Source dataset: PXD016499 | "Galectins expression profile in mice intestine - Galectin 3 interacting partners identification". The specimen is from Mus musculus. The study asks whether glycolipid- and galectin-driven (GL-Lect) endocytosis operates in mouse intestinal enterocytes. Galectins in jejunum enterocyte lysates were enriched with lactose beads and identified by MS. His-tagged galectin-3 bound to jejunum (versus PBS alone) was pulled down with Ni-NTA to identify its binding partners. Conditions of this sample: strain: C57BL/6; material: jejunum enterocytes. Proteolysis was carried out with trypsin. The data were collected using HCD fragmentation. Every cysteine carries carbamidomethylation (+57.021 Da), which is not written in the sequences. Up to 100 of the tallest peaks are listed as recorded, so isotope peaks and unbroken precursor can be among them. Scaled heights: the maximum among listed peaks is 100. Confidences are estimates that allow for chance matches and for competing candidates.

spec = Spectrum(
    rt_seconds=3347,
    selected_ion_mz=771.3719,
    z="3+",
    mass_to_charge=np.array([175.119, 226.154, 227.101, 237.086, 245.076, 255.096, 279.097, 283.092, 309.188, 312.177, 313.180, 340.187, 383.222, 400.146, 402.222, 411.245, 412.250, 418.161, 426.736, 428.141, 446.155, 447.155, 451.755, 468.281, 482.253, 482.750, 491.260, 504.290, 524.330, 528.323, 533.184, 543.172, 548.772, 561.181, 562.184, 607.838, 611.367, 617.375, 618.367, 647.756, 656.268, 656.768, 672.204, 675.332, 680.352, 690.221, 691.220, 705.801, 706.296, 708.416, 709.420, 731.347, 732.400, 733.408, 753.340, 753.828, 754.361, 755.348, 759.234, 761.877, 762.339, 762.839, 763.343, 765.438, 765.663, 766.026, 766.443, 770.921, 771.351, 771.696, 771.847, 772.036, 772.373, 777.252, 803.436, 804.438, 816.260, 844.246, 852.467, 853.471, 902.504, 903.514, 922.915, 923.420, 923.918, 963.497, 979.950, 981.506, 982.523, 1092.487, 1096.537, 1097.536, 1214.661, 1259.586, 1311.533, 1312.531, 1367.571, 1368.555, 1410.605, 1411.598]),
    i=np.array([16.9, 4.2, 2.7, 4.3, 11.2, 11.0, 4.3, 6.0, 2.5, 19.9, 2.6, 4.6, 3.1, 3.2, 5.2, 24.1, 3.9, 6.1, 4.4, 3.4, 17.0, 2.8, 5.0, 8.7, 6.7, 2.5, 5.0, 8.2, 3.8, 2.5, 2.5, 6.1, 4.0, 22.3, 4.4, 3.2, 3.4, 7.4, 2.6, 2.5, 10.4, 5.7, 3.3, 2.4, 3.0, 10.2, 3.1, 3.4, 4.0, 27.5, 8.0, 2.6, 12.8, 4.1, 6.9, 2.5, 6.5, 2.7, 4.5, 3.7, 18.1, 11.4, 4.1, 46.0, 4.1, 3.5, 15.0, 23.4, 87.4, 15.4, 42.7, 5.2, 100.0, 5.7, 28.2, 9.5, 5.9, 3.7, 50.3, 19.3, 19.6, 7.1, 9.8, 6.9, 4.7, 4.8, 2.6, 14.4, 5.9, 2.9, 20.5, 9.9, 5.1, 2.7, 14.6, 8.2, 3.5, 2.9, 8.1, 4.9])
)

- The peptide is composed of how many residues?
  The peptide is 21 residues long.

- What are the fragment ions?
  m/z 504.290: y4
m/z 617.375: y5
m/z 309.188: y5 2+
m/z 732.400: y6
m/z 803.436: y7
m/z 402.222: y7 2+
m/z 902.504: y8
m/z 451.755: y8 2+
m/z 922.915: y17 2+
m/z 1092.487: y20 2+
m/z 226.154: b2
m/z 468.281: b4
m/z 680.352: b6
m/z 1311.533: b12
m/z 656.268: b12 2+
m/z 1410.605: b13
m/z 705.801: b13 2+
m/z 755.348: b14 2+
m/z 647.756: b12-NH3 2+
m/z 340.187: internal PEL
m/z 656.768: b12 2+ 13C
m/z 733.408: y6 13C
m/z 804.438: y7 13C
m/z 903.514: y8 13C
m/z 923.420: y17 2+ 13C
m/z 923.918: y17 2+ 13C2
m/z 1312.531: b12 13C
m/z 1411.598: b13 13C

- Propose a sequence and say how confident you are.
  KPELPDGDNDDDVVADISNRK - near certain